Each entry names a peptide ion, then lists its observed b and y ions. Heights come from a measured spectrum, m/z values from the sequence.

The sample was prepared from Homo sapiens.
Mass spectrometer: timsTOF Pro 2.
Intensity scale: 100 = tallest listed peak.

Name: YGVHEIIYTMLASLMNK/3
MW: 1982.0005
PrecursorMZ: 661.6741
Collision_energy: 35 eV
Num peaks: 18
261.156 31 y2+
392.196 63 y3+
505.280 26 y4+
538.774 100 b9++
586.262 32 b5+
592.312 31 y5+
604.294 54 b10++
660.836 57 b11++
663.349 45 y6+
699.346 19 b6+
776.433 45 y7+
812.430 49 b7+
907.474 32 y8+
975.493 25 b8+
1008.522 31 y9+
1076.541 27 b9+
1171.585 17 y10+
1207.582 18 b10+

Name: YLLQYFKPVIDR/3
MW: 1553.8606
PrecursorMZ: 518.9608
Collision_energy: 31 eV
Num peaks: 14
277.155 24 b2+
390.239 28 b3+
403.230 46 y3+
502.298 19 y4+
518.297 26 b4+
519.293 71 y8++
583.322 34 y9++
599.351 100 y5+
639.864 28 y10++
696.406 37 y11++
727.446 60 y6+
874.515 45 y7+
1037.578 49 y8+
1165.636 25 y9+

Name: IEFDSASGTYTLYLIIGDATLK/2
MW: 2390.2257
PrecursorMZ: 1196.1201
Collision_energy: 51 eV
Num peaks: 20
432.282 52 y4+
505.229 86 b4+
592.261 23 b5+
604.330 48 y6+
663.298 41 b6+
717.414 83 y7+
750.330 49 b7+
807.352 84 b8+
830.498 76 y8+
908.400 100 b9+
943.582 59 y9+
1071.463 59 b10+
1106.646 57 y10+
1172.511 39 b11+
1219.730 29 y11+
1285.595 62 b12+
1320.777 68 y12+
1483.841 10 y13+
1584.888 34 y14+
1674.826 23 b15+

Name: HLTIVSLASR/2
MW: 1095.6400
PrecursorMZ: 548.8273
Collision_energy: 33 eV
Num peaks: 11
333.188 24 y3+
352.198 15 b3+
446.272 21 y4+
465.282 21 b4+
533.304 15 y5+
564.350 18 b5+
632.373 18 y6+
745.457 20 y7+
846.504 100 y8+
922.536 14 b9+
959.588 32 y9+

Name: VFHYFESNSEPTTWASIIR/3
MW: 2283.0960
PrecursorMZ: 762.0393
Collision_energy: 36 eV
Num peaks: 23
144.605 5 y2++
384.203 32 b3+
488.319 55 y4+
512.730 66 b8++
522.795 58 y9++
547.266 42 b4+
556.246 63 b9++
559.356 47 y5+
620.767 29 b10++
630.833 49 y11++
694.335 43 b5+
745.436 100 y6+
823.377 38 b6+
846.483 89 y7+
869.426 33 y15++
910.409 32 b7+
947.531 56 y8+
950.957 42 y16++
1024.452 47 b8+
1044.584 87 y9+
1055.500 46 b18++
1111.484 38 b9+
1240.527 68 b10+

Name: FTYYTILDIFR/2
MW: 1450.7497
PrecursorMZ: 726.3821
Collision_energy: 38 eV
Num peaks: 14
249.123 33 b2+
412.187 23 b3+
435.271 59 y3+
550.298 66 y4+
575.250 19 b4+
663.382 69 y5+
676.298 26 b5+
776.466 68 y6+
789.382 27 b6+
877.514 100 y7+
1017.493 30 b8+
1040.578 72 y8+
1203.641 38 y9+
1304.688 3 y10+

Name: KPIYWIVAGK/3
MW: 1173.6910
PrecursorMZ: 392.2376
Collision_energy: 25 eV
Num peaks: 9
204.134 5 y2+
275.171 80 y3+
339.239 100 b3+
374.240 49 y4+
487.324 32 y5+
502.302 40 b4+
673.403 13 y6+
688.382 47 b5+
801.466 99 b6+

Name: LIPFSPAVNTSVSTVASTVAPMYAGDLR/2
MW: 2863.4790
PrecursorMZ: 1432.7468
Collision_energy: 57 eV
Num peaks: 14
288.203 66 y2+
531.289 44 y5+
558.329 32 b5+
726.419 40 b7+
825.487 70 b8+
922.445 29 y8+
939.530 100 b9+
993.482 23 y9+
1040.578 7 b10+
1193.598 19 y11+
1226.678 36 b12+
1351.667 56 y13+
1584.863 20 b16+
1638.816 8 y16+

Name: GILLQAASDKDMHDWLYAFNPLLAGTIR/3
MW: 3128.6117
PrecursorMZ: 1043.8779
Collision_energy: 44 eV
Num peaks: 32
284.197 74 b3+
397.281 47 b4+
517.309 100 y5+
525.340 53 b5+
551.324 77 y10++
596.377 49 b6+
630.393 8 y6+
667.414 35 b7+
668.375 63 y12++
690.851 57 b13++
743.477 40 y7+
748.364 66 b14++
754.446 67 b8+
817.956 42 y14++
840.530 59 y8+
841.404 89 b15++
869.473 38 b9+
897.946 60 b16++
943.999 70 y16++
954.573 27 y9+
979.477 54 b17++
1014.996 49 b18++
1067.033 76 y18++
1088.530 76 b19++
1101.641 54 y10+
1112.595 8 b11+
1145.552 73 b20++
1172.679 45 y11+
1232.110 39 y21++
1303.147 40 y23++
1335.742 71 y12+
1448.826 51 y13+

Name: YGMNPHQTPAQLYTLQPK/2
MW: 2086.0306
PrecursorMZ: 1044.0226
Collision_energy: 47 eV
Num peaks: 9
372.224 84 y3+
466.175 54 b4+
586.356 83 y5+
749.419 42 y6+
828.346 60 b7+
929.393 58 b8+
1158.652 54 y10+
1259.699 100 y11+
1524.817 24 y13+

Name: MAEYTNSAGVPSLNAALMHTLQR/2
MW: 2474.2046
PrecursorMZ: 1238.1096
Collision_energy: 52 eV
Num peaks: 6
654.368 60 y5+
785.409 99 y6+
797.313 100 b7+
898.493 14 y7+
1024.440 70 b10+
1451.779 76 y13+

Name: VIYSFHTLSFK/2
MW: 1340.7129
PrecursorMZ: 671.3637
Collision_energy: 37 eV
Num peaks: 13
376.223 88 b3+
381.213 84 y3+
494.297 46 y4+
595.345 54 y5+
732.404 41 y6+
747.382 21 b6+
879.472 65 y7+
961.514 21 b8+
966.504 73 y8+
1048.546 26 b9+
1129.568 100 y9+
1195.615 71 b10+
1242.652 32 y10+

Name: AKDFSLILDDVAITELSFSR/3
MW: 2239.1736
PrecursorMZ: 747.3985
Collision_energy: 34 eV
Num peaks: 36
262.151 11 y2+
409.219 25 y3+
420.217 21 y7++
462.235 12 b4+
476.759 23 y8++
496.251 24 y4+
502.277 17 b9++
512.277 18 y9++
549.267 9 b5+
559.790 24 b10++
561.811 7 y10++
609.324 40 b11++
609.336 68 y5+
644.843 10 b12++
662.351 17 b6+
701.385 16 b13++
733.380 12 y13++
738.378 44 y6+
751.909 16 b14++
775.435 2 b7+
816.430 15 b15++
839.426 100 y7+
846.464 10 y15++
888.519 12 b8+
916.488 12 b17++
952.510 48 y8+
1003.546 4 b9+
1023.547 23 y9+
1118.573 10 b10+
1122.615 4 y10+
1217.641 13 b11+
1237.642 9 y11+
1288.678 11 b12+
1352.669 14 y12+
1401.762 7 b13+
1502.810 14 b14+